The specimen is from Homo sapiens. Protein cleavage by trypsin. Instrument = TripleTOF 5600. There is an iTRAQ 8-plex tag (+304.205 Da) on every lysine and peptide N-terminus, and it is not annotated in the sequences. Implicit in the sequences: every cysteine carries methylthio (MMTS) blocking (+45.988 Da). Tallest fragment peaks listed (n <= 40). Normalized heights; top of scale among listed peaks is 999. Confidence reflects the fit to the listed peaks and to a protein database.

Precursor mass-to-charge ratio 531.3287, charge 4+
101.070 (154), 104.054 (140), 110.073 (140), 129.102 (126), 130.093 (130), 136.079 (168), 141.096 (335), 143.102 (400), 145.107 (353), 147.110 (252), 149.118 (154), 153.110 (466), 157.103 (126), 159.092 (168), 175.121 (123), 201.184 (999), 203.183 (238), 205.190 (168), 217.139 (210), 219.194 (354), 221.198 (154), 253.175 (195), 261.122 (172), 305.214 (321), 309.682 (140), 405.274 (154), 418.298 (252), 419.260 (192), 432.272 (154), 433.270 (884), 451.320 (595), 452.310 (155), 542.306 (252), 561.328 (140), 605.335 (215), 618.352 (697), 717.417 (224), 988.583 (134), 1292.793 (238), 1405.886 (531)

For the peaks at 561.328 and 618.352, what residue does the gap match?
Measured gap 57.024 versus residue mass 57.021: a match to glycine (G).

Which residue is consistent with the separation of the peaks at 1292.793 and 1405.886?
Spacing 113.093 -> leucine or isoleucine (L/I), residue mass 113.084.

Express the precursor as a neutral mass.
It comes to 2121.286 Da, via (m/z − 1.00728) × 4.

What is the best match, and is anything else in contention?
QQGVLALRPYLQK
ID confidence: 0.99

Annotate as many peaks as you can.
b1 (433.270), b3 (618.352), y1 (451.320), y9 (1405.886), intact tag (305.214), y8 (1292.793), b4 (717.417), Imm-Y (136.079), Imm-Q (101.070), a1 (405.274), b2 (561.328)

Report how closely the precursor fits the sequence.
With a calculated m/z of 531.3294, the error comes to -1.3 ppm.

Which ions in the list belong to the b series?
b1, b2, b3 and b4.

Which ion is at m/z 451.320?
Peak at m/z 451.320, assigned y1: the last residue (K), charge 1+.

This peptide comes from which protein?
Methionine--tRNA ligase, cytoplasmic (MARS1, P56192), residues 192 to 204.